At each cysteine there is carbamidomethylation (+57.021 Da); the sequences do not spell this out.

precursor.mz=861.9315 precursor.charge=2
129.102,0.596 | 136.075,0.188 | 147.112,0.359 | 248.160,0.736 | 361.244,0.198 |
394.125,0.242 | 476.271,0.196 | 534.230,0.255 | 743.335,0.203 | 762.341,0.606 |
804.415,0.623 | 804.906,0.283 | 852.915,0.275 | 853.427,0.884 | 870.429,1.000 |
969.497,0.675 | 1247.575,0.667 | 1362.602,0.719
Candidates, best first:
1. DRGEDALIVYDDLTK, probability 0.99
Modified residues: none; Calculated mass: 1721.8472 Da; Mass error: +0.7 ppm; Intensity explained: 74%; Bonds covered: 7 of 14; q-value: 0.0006; Stretches of unproven order: R2-I8, Y10-D11
Peak annotations:
129.102,0.596 "y1-H2O" | 136.075,0.188 "Y immonium" | 147.112,0.359 "y1" | 248.160,0.736 "y2" | 361.244,0.198 "y3" |
394.125,0.242 "internal-YDD" | 476.271,0.196 "y4" | 534.230,0.255 "?" | 743.335,0.203 "?" | 762.341,0.606 "?" |
804.415,0.623 "y14²⁺" | 804.906,0.283 "?" | 852.915,0.275 "?" | 853.427,0.884 "y7" | 870.429,1.000 "b8" |
969.497,0.675 "b9" | 1247.575,0.667 "?" | 1362.602,0.719 "b12"

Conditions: Enzyme used for proteolysis: trypsin. Acquisition: HCD on Q Exactive HF.